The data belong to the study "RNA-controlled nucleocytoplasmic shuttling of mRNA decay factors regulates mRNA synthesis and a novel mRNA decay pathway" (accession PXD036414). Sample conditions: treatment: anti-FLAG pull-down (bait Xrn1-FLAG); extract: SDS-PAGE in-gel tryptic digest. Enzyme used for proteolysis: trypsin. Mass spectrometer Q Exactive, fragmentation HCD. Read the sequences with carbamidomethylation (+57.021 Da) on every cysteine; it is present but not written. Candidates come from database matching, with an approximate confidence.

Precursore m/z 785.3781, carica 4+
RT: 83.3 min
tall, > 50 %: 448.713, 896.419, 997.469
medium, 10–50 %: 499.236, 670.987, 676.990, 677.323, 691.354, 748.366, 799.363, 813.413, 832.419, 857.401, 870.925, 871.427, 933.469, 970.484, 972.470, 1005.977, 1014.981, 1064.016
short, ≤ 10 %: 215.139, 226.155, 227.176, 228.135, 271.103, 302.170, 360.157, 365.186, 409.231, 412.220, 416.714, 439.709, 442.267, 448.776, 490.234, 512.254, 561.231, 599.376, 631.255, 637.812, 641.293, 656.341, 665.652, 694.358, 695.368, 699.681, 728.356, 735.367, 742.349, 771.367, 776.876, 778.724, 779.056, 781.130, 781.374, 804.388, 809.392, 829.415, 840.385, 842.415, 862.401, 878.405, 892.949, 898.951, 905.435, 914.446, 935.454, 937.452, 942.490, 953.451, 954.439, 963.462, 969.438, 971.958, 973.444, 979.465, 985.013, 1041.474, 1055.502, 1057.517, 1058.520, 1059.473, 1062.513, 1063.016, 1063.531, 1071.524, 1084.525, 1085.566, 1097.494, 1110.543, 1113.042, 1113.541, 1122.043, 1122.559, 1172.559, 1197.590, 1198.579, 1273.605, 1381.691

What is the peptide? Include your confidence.
KAIENGDEIPKGEPFDSNSITPGTEFM[+15.9949]AK
How sure: 99%

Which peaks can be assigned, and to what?
215.139	internal-IT
226.155	internal-PK
302.170	internal-SIT
360.157	internal-PFD
365.186	y3
412.220	internal-PKGE
416.714	y8-CH4SO(2+)
439.709	y8-H2O(2+)
442.267	b4
448.713	y8(2+)
490.234	y9-H2O(2+)
499.236	y9(2+)
512.254	y4
561.231	internal-PFDSN
641.293	y5
656.341	internal-PKGEPF
676.990	b19(3+)
677.323	b19(3+) isotope
691.354	b13(2+)
728.356	b7
735.367	y7-CH4SO
742.349	y6
748.366	b21(3+)
781.130	precursor-NH3(4+)
781.374	precursor-NH3(4+) isotope
799.363	y7
804.388	y22(3+)
813.413	b15(2+)
832.419	y8-CH4SO
857.401	b8
870.925	b16(2+)
871.427	b16(2+) isotope
878.405	y8-H2O
896.419	y8
905.435	b17-H2O(2+)
914.446	b17(2+)
933.469	y9-CH4SO
942.490	a9
953.451	b9-NH3
970.484	b9
979.465	y9-H2O
997.469	y9
1005.977	b19-H2O(2+)
1014.981	b19(2+)
1062.513	b20-H2O(2+)
1063.016	b20-NH3(2+)
1071.524	b20(2+)
1110.543	y10
1113.042	b21-H2O(2+)
1113.541	b21-NH3(2+)
1122.043	b21(2+)
1197.590	y11
1381.691	b13

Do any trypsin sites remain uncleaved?
Missed after K1 and K11; count 2.

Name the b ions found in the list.
b4, b7, b8, b9, b13, b15, b16, b17, b19, b20 and b21.

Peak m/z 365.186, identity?
The peak at m/z 365.186 is the ion y3, which here means the last 3 residues (MAK), charge 1+.

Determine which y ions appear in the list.
y3, y4, y5, y6, y7, y8, y9, y10, y11 and y22.